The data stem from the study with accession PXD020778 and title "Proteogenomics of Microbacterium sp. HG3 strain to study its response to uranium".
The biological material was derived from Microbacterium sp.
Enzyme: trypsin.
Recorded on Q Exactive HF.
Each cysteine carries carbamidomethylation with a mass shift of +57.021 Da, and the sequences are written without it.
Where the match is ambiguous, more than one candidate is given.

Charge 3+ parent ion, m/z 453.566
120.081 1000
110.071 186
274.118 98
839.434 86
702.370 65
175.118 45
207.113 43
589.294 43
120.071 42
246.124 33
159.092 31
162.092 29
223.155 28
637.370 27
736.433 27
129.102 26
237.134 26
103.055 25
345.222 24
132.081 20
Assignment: FSWVHIEDVAR
Match probability: 99%
PTMs: none; Theoretical neutral mass: 1357.6779 Da; Explained intensity: 88%; Bond coverage: 5 of 10; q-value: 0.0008; Order taken from the database: F1-V4, E7-D8, V9-A10
Peaks accounted for: 175.118 is y1, 345.222 is y3, 589.294 is y5, 702.370 is y6, 839.434 is y7, 207.113 is a2, 237.134 is internal VH, 246.124 is internal SW-CO, 274.118 is internal SW, 110.071 is immonium H, 120.081 is immonium F, 159.092 is immonium W